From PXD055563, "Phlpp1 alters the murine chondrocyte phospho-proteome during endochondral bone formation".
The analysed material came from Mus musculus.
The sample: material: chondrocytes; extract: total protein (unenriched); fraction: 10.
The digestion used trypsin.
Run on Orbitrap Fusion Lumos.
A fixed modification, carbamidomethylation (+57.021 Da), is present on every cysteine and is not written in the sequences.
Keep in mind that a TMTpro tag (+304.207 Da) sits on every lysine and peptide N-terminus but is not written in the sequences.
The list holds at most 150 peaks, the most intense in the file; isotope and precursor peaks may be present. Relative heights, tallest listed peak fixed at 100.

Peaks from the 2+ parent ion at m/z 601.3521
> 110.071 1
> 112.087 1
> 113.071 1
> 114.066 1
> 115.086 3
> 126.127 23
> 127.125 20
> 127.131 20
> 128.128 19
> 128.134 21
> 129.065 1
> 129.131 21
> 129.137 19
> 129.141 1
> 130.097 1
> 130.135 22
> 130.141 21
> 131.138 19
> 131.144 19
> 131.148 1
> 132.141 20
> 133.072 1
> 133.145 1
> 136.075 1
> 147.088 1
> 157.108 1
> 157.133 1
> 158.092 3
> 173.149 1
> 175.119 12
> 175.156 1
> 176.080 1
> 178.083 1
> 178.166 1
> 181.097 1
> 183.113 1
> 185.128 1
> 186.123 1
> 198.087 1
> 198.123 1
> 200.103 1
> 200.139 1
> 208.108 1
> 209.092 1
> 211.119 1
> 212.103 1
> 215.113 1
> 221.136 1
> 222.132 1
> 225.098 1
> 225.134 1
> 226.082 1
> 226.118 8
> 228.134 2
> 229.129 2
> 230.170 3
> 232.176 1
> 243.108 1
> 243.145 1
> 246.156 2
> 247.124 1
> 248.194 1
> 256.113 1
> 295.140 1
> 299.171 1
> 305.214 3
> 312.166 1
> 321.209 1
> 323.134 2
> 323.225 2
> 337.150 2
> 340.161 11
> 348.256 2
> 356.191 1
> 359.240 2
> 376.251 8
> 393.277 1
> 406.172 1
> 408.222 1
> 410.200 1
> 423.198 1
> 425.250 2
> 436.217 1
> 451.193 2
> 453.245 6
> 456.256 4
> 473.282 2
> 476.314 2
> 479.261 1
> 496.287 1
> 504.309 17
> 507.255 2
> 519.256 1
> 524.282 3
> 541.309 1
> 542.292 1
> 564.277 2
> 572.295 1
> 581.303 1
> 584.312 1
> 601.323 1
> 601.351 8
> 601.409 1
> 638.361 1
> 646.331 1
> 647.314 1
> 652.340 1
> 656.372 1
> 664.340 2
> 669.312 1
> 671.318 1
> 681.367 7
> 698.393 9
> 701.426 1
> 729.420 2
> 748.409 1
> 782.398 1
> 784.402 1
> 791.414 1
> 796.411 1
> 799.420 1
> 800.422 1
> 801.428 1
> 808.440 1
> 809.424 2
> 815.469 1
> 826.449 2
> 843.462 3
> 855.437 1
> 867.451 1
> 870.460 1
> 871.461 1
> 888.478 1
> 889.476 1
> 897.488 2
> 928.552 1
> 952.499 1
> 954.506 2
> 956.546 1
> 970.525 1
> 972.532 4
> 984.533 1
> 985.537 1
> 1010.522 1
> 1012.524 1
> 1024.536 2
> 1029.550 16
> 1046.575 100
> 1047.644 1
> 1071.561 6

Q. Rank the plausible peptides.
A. AQPQNLAR
How sure: 99%

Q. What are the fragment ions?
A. 112.087 imm. R-NH3 | 126.127 tag reporter | 127.125 tag reporter | 127.131 tag reporter | 128.128 tag reporter | 128.134 tag reporter | 129.131 tag reporter | 129.137 tag reporter | 129.141 tag reporter | 130.135 tag reporter | 130.141 tag reporter | 131.138 tag reporter | 131.144 tag reporter | 131.148 tag reporter | 132.141 tag reporter | 133.145 tag reporter | 157.108 y1-H2O | 158.092 y1-NH3 | 175.119 y1 | 229.129 y2-NH3 | 246.156 y2 | 299.171 int. NLA | 305.214 intact tag | 340.161 int. PQN | 348.256 a1 | 356.191 int. QNL | 359.240 y3 | 376.251 b1 | 453.245 int. PQNL | 456.256 y4-NH3 | 473.282 y4 | 476.314 a2 | 504.309 b2 | 524.282 int. PQNLA | 584.312 y5-NH3 | 601.351 precursor^2 | 681.367 y6-NH3 | 698.393 y6 | 701.426 a4 | 729.420 b4 | 809.424 y7-NH3 | 815.469 a5 | 826.449 y7 | 843.462 b5 | 928.552 a6 | 956.546 b6

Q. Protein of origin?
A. UBX domain-containing protein 6 (Ubxn6, Q99PL6), residues 248 to 255.

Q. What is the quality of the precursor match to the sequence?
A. Computed m/z 601.3523, giving -0.3 ppm error.